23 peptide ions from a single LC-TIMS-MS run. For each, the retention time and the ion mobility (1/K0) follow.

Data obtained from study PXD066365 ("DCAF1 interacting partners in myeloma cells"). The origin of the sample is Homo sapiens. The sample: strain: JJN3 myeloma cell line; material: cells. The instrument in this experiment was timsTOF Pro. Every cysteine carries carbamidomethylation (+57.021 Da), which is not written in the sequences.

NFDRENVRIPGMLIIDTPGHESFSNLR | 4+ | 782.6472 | 91.6 min | 1.018
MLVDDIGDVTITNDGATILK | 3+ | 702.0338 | 100.4 min | 0.971
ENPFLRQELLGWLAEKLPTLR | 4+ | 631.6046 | 109.2 min | 0.884
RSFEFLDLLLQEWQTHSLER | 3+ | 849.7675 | 112.2 min | 1.044
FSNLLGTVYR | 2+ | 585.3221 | 78.7 min | 0.889
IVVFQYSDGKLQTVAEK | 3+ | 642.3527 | 76.3 min | 0.872
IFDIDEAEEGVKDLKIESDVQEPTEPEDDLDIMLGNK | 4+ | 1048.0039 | 106.9 min | 1.020
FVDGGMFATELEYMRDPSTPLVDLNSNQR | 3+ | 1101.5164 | 107.2 min | 1.114
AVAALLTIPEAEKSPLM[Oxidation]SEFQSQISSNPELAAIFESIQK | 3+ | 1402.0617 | 114.2 min | 1.210
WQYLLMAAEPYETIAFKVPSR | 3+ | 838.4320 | 106.2 min | 1.065
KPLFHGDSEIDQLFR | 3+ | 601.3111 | 80.0 min | 0.832
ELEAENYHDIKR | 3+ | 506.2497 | 37.9 min | 0.789
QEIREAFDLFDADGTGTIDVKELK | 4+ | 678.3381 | 103.5 min | 0.896
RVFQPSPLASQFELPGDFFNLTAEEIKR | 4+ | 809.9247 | 107.5 min | 0.970
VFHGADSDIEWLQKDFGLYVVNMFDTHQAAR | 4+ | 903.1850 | 110.7 min | 1.057
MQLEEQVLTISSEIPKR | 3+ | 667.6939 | 91.7 min | 0.915
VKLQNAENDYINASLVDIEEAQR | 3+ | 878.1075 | 92.1 min | 0.967
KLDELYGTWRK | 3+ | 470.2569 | 52.6 min | 0.778
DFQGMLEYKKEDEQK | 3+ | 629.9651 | 56.5 min | 0.858
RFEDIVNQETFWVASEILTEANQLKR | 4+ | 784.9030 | 114.9 min | 0.966
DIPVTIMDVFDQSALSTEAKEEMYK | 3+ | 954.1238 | 110.0 min | 1.044
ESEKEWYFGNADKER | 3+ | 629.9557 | 49.3 min | 0.886
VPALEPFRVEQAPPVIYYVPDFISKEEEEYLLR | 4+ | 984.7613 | 113.8 min | 0.993